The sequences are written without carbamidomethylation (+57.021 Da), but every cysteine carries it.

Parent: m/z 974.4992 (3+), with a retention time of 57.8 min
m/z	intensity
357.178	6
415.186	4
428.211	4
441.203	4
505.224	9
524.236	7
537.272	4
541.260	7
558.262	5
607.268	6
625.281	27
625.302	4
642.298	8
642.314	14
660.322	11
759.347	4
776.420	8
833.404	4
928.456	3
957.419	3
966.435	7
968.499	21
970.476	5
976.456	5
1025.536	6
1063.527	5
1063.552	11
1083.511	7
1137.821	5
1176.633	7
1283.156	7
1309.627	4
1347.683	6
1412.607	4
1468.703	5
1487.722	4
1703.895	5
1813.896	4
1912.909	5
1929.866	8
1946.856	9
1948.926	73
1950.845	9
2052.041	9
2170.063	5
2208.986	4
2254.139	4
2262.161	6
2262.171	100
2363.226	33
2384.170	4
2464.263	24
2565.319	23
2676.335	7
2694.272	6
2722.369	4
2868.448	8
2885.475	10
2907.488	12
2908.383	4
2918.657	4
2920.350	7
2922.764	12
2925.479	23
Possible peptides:
* QVETTTPITMDSTVQLLTWSDELGKK: fairly high
Modified residues: none; Calculated monoisotopic mass: 2920.4740 Da; Matched intensity: 46%; Bonds covered: 9 of 25; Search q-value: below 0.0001; Protein match: Threonine--tRNA ligase (thrS, A0A3M7LC46); Residues: 44-69; Species: Chryseobacterium nematophagum; Measured neutral mass: 2920.476 Da; Residues whose order the peaks leave open: Q1-V2, P7-I8, T9-L16, T18-W19, S20-K26
Assigned peaks:
mz,ion
357.178,b3
415.186,internal DELG
441.203,b4-NH3
541.260,b5-H2O
558.262,internal PITMD
642.314,b6-H2O
660.322,b6
776.420,y7
968.499,prec-H2O^3
1063.552,y9
1176.633,y10
1283.156,y23^2
1347.683,y24^2
2052.041,y18
2262.171,y20
2363.226,y21
2464.263,y22
2565.319,y23
2676.335,y24-H2O

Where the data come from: Species sampled: Chryseobacterium nematophagum. Sample details: material: culture supernatant (secreted proteins); time: overnight culture; extract: TCA precipitation. Digestion was done with trypsin. Instrument for these spectra: timsTOF HT.